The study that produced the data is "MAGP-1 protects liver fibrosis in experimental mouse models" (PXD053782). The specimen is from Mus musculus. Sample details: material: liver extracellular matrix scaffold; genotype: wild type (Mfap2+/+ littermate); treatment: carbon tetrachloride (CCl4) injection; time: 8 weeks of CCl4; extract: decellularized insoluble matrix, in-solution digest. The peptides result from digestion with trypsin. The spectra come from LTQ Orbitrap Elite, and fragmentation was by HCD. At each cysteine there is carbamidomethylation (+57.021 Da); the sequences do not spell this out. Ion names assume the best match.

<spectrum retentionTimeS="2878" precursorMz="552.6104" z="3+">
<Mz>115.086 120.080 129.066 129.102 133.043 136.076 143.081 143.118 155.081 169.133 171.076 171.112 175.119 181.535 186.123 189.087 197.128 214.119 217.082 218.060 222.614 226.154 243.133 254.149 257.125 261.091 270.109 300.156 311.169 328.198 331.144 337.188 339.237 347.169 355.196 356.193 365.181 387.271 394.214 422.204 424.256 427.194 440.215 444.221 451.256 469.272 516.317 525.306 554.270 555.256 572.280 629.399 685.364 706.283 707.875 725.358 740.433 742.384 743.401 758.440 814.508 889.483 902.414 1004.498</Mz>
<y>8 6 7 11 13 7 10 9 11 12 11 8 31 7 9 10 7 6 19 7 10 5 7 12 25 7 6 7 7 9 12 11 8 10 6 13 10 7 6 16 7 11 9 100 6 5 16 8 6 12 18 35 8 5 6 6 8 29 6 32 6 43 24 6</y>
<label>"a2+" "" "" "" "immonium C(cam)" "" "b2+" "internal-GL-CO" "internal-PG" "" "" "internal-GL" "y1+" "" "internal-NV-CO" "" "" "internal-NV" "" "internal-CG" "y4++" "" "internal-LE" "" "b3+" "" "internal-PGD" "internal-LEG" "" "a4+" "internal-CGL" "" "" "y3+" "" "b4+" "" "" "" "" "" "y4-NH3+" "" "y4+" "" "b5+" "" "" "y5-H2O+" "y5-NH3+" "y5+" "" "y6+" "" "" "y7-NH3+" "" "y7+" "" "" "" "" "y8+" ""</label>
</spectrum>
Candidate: AANVLEGVCGLQPGDR (99%)
Formula: C68H114N22O24S; Calculated mass: 1654.8097 Da; Precursor mass error: -0.2 ppm; Intensity explained: 53%; Backbone bonds with an ion: 11 of 15; Protein: Acyl-coenzyme A synthetase ACSM5, mitochondrial (Acsm5, Q8BGA8); Position in protein: 101-116; Order taken from the database: E6-V8, G14-D15
Looks chimeric with: TDMELEVLR/2 at m/z 553.28, with b2+ 217.082, y3+ 387.271, y4+ 516.317, y5+ 629.399, y6+ 758.440, y7+ 889.483